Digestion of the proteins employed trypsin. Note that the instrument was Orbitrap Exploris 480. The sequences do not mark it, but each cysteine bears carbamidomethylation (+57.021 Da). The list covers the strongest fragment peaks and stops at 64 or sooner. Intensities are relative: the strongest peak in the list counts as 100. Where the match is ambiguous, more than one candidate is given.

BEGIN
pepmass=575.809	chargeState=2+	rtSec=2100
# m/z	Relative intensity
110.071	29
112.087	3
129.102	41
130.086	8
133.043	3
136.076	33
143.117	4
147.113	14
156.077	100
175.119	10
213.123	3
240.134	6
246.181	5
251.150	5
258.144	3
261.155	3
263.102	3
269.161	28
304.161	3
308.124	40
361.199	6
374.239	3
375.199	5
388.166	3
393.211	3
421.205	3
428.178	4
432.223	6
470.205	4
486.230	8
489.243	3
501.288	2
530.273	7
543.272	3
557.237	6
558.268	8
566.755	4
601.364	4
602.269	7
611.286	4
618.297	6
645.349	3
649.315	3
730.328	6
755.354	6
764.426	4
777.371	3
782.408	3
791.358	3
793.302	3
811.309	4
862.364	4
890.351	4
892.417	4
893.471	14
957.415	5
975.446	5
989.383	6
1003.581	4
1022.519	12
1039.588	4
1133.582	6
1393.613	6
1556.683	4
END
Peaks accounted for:
147.113,y1+ +K
246.181,y2+ +V
374.239,y3+ +Q
601.364,y5+ +VQ
764.426,y6+ +Y
893.471,y7+ +E
1022.519,y8+ +E
258.144,b2+ +KE
649.315,b5+ +EYV
777.371,b6+ +Q
129.102,y1-H2O+
130.086,y1-NH3+
240.134,b2-H2O+
136.076,immonium Y
Interpretation: KEEYVQQVK [near certain, 99%]
Modifications: none
Elemental formula: C51H83N13O17
Cleavages seen: 8 of 8
Residues the ladder does not order: none